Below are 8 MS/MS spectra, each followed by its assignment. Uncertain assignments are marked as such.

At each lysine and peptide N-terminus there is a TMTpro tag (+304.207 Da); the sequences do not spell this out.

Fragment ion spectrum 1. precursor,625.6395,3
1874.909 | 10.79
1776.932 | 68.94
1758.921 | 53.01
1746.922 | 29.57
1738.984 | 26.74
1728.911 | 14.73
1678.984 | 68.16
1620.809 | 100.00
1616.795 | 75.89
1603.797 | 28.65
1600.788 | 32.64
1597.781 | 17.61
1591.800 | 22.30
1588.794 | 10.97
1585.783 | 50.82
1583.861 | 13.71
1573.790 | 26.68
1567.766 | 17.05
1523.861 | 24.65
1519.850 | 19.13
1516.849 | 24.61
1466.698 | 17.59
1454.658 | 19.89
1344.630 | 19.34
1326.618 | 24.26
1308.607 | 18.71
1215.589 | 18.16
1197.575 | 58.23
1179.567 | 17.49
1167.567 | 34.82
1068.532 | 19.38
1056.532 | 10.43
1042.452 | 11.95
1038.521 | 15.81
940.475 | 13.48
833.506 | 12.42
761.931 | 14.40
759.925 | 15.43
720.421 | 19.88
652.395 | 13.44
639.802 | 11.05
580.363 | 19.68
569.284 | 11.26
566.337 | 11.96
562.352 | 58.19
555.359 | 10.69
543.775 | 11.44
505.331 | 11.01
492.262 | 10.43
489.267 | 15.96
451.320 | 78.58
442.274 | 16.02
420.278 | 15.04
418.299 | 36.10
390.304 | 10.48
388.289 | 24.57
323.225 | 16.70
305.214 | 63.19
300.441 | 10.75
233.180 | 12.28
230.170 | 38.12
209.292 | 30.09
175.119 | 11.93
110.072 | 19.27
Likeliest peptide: unknown
Measured neutral mass: 1873.897 Da

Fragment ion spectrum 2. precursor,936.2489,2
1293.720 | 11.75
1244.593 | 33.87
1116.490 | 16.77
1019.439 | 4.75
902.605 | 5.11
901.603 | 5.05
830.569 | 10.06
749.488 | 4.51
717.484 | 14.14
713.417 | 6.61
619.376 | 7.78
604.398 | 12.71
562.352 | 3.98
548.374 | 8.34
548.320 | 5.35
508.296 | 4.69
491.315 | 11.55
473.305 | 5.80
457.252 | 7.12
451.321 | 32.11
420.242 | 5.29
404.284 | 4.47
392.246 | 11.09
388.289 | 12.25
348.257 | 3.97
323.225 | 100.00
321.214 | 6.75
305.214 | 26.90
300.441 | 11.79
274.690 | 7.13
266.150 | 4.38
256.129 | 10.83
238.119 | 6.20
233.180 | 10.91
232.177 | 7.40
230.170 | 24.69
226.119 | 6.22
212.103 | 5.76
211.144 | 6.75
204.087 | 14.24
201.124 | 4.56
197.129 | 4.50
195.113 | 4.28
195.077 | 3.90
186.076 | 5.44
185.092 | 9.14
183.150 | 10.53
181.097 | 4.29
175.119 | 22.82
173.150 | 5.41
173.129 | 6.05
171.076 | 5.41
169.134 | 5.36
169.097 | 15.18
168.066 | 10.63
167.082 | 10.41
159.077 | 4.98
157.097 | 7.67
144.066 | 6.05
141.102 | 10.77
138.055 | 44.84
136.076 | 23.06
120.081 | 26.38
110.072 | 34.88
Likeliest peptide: none found
Measured neutral mass: 1870.483 Da

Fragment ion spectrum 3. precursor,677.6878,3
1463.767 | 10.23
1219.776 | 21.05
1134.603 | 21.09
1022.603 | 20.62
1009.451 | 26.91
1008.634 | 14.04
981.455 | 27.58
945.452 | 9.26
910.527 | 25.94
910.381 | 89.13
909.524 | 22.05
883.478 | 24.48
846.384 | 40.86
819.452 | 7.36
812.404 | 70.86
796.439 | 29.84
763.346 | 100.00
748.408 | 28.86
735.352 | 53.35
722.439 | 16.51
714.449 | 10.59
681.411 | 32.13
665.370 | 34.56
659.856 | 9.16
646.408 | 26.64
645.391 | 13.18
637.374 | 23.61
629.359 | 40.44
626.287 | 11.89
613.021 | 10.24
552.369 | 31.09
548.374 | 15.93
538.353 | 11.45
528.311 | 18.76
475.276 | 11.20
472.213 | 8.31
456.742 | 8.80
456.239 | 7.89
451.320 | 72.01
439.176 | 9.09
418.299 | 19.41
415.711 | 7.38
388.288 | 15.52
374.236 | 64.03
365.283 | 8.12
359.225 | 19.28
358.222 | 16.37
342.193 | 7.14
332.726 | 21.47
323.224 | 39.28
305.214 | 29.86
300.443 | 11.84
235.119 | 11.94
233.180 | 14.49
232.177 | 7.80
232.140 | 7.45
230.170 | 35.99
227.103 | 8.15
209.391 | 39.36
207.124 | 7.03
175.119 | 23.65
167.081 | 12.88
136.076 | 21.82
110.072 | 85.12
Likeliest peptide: no peptide assigned
Measured neutral mass: 2030.042 Da

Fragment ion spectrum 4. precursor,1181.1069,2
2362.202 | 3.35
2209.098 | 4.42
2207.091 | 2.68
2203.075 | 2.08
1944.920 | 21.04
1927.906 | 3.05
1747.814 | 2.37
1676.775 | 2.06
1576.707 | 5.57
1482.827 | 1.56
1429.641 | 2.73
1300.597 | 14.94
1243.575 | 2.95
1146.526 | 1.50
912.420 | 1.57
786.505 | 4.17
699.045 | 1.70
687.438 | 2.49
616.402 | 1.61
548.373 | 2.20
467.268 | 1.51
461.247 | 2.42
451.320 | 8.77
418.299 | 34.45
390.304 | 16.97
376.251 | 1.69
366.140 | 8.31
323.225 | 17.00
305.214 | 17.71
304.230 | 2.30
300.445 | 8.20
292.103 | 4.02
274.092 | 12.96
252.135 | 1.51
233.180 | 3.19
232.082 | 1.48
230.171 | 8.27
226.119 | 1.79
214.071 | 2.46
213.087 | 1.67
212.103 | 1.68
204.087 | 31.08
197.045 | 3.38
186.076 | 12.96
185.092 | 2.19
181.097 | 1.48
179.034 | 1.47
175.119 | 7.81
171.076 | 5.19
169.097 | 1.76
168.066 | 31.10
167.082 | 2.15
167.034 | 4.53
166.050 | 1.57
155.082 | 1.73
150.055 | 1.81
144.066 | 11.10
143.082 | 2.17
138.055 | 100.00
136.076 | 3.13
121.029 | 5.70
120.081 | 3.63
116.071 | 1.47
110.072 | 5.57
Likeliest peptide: LPTAVFEGPSFGYTEQSAR
Confidence in the match: 80%
Measured neutral mass: 2360.199 Da
Peak annotations: Imm-F (120.08), Imm-Y (136.08), y1 (175.12), tag ion (305.21), a1 (390.30), b1 (418.30), y4 (461.25), b3 (616.40), b4 (687.44), b5 (786.51)

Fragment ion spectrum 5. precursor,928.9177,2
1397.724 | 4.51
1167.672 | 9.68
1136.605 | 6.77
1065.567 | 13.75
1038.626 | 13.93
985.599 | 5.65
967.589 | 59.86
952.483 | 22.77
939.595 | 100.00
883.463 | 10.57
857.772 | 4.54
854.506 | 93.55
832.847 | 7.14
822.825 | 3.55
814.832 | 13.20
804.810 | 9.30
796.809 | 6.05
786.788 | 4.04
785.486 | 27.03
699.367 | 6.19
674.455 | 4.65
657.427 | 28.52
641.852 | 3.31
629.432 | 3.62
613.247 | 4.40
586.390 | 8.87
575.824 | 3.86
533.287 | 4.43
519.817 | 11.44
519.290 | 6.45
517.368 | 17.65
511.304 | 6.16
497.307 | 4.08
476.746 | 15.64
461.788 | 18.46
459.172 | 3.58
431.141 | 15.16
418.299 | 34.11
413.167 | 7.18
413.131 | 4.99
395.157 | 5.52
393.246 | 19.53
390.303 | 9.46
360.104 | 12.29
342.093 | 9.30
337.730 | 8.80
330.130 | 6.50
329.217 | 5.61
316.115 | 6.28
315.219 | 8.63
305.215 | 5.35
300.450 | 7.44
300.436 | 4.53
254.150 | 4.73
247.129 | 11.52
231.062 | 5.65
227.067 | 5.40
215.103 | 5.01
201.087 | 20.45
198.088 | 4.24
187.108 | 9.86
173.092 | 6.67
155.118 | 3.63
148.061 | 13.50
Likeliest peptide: not identified
Measured neutral mass: 1855.821 Da

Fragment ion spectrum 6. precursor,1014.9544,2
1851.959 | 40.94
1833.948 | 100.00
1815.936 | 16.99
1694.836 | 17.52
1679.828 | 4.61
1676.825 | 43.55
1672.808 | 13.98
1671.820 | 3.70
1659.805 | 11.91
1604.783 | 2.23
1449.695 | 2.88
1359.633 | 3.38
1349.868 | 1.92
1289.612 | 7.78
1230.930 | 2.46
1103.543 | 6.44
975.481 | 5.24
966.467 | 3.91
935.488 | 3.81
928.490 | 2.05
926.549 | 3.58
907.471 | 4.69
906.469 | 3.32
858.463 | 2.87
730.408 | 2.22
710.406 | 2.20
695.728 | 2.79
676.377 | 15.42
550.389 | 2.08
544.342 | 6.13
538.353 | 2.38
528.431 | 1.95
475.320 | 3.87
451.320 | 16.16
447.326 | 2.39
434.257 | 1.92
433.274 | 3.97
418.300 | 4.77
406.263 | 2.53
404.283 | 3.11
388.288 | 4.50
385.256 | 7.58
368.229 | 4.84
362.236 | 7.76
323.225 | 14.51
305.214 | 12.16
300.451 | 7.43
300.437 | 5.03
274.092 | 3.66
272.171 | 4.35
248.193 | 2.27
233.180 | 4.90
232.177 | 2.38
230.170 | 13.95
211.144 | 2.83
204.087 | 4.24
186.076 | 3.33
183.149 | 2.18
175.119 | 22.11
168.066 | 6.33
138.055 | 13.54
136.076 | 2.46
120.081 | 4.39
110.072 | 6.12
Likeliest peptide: GIS[+79.9663]GEQS[+79.9663]TEGSFPLR
Confidence in the match: 98%
Mods: phosphorylation on S3 and phosphorylation on S7
Cleavages seen: 6 of 14
Measured neutral mass: 2027.894 Da
Residues whose order the peaks leave open: S3-S7, T8-E9, G10-F12, P13-L14
Peak annotations: Imm-F (120.08), y1 (175.12), tag ion (305.21), b1 (362.24), y3-NH3 (368.23), y3 (385.26), a2 (447.33), b2 (475.32), b3-H3PO4 (544.34), y6 (676.38), b5-H3PO4 (730.41), b6-H3PO4 (858.46), y8 (906.47), y9-H3PO4 (975.48), y10-H3PO4 (1103.54), y12-H3PO4 (1289.61)

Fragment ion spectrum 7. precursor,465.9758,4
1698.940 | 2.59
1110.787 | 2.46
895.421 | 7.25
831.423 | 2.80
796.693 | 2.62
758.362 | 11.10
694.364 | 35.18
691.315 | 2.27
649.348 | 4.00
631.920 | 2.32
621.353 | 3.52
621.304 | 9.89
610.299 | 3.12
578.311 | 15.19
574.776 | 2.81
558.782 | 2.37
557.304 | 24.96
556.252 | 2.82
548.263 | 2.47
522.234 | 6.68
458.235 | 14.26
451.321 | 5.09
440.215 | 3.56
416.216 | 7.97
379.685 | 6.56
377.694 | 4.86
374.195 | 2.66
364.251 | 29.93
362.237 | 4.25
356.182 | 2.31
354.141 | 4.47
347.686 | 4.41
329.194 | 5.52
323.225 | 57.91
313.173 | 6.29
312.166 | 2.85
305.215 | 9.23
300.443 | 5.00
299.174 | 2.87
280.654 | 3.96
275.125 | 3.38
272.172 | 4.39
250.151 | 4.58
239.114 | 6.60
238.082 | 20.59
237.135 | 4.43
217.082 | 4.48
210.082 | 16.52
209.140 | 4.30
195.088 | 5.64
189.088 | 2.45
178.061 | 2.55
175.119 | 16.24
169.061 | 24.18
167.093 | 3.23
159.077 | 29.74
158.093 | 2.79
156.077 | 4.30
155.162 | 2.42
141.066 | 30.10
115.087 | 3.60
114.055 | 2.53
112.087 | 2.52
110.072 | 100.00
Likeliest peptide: no reliable match
Measured neutral mass: 1859.874 Da

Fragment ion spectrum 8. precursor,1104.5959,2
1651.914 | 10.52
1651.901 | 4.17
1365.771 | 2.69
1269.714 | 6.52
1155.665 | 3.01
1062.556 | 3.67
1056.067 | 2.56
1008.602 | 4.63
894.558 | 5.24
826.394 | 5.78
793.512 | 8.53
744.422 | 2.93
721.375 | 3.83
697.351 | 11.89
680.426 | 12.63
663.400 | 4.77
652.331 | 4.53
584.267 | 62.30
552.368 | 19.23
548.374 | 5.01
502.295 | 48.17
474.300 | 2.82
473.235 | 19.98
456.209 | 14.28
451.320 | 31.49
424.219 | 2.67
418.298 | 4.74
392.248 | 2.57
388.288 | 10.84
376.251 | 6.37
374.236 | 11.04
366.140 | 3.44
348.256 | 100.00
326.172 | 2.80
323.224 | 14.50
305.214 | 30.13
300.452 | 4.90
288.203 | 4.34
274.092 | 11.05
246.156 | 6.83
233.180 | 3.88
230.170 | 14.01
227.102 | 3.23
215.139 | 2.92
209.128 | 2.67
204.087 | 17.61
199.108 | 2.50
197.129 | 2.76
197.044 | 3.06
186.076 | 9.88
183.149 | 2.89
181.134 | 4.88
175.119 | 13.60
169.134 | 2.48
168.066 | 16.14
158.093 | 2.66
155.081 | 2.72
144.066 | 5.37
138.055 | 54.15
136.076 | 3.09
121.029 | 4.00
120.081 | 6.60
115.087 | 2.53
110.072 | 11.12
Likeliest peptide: unknown
Measured neutral mass: 2207.177 Da

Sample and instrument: The specimen is from Homo sapiens. The peptides result from digestion with trypsin. MS instrument: Q Exactive HF-X. The peak lists were processed by MaxQuant, which moves fragments of known charge to their 1+ m/z.